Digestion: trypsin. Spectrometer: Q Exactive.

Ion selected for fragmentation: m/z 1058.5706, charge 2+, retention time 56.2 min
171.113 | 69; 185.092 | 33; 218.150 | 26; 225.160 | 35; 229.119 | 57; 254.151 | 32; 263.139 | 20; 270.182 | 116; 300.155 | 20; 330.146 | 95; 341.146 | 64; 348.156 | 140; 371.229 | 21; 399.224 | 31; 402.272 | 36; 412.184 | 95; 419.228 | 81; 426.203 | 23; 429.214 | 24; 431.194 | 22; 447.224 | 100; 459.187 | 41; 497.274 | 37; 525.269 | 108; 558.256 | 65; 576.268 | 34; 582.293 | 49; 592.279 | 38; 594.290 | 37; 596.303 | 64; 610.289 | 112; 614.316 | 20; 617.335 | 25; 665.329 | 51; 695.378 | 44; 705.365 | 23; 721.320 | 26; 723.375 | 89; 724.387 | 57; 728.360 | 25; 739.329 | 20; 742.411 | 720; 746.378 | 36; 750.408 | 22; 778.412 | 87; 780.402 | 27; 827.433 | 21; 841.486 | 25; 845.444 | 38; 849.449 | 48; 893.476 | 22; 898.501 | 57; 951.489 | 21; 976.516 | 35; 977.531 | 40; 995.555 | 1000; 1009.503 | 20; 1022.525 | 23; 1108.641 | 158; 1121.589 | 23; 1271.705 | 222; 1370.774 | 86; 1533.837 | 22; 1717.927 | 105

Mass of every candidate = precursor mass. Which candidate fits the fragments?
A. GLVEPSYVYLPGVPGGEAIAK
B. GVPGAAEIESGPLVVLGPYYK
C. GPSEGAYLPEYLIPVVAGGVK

(A)
In terms of matched b and y ions, the counts are 17 for A, 3 for B and 0 for C.

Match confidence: high, 99%
Ion assignments:
- 171.113: b2+
- 185.092: int(PS)
- 218.150: y2+
- 229.119: int(VE)
- 254.151: int(PGV)
- 263.139: int(YV)
- 270.182: b3+
- 330.146: int(PSY-H2O)
- 341.146: int(PGGE)
- 348.156: int(PSY)
- 371.229: a4+
- 399.224: b4+
- 402.272: y4+
- 412.184: int(PGGEA)
- 426.203: int(YVY)
- 447.224: int(PSYV)
- 525.269: int(PGGEAI)
- 610.289: int(PSYVY)
- 723.375: int(PSYVYL)
- 728.360: b7-H2O+
- 742.411: y8+
- 746.378: b7+
- 827.433: b8-H2O+
- 841.486: y9+
- 845.444: b8+
- 898.501: y10+
- 995.555: y11+
- 1108.641: y12+
- 1121.589: b10+
- 1271.705: y13+
- 1370.774: y14+
- 1533.837: y15+
- 1717.927: y17+